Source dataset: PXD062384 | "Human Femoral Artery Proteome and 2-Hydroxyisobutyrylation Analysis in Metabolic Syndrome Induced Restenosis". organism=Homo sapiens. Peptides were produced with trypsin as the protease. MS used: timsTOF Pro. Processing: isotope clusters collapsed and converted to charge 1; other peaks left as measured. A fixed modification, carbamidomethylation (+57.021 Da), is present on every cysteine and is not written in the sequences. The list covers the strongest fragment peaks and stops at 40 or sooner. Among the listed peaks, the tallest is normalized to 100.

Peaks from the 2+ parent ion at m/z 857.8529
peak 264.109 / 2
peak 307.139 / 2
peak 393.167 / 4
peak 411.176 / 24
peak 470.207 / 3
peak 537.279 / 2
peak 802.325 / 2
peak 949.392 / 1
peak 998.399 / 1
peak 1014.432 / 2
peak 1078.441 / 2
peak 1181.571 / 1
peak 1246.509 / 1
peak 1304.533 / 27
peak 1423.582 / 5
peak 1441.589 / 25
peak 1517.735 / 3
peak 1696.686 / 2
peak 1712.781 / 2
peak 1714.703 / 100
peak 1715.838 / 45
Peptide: SWHPEEFTCAYCK
ID confidence: 0.99
Mods: only the fixed ones | Molecular formula: C76H103N19O23S2 | Calculated monoisotopic mass: 1713.6916 Da | Mass error: -0.2 ppm | Matched intensity: 76% | Bonds covered: 7 of 12 | Measured neutral mass: 1713.691 Da | Stretches of unproven order: S1-W2, P4-E5, C9-A10, Y11-K13
What each peak is:
peak 264.109 / 2 ?
peak 307.139 / 2 ?
peak 393.167 / 4 b3-H2O
peak 411.176 / 24 b3
peak 470.207 / 3 y3
peak 537.279 / 2 ?
peak 802.325 / 2 y6
peak 949.392 / 1 y7
peak 998.399 / 1 ?
peak 1014.432 / 2 b8
peak 1078.441 / 2 y8
peak 1181.571 / 1 ?
peak 1246.509 / 1 ?
peak 1304.533 / 27 y10
peak 1423.582 / 5 y11-H2O
peak 1441.589 / 25 y11
peak 1517.735 / 3 ?
peak 1696.686 / 2 ?
peak 1712.781 / 2 ?
peak 1714.703 / 100 p
peak 1715.838 / 45 ?